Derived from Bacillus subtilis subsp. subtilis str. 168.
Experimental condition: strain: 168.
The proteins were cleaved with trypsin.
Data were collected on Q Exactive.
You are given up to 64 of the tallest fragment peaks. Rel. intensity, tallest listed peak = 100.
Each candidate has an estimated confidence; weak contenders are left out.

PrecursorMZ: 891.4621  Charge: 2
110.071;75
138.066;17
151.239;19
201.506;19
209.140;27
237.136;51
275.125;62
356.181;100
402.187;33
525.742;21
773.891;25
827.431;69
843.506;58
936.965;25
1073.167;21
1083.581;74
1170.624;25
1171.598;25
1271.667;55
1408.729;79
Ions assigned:
1083.581	y10
1170.624	y11
1271.667	y12
1408.729	y13
237.136	b2
356.181	b3-H2O
209.140	a2
275.125	int HH
110.071	Imm-H
Rank 1: HVHHTSPQNIVNVSGR
Estimated confidence: probable
Other candidates: none in contention
Modifications: none
Calculated monoisotopic mass: 1780.9081 Da
Mass error: +0.9 ppm
Matched intensity: 62%
Cleavages seen: 5 of 15
Species: Bacillus subtilis
Observed mass: 1780.910 Da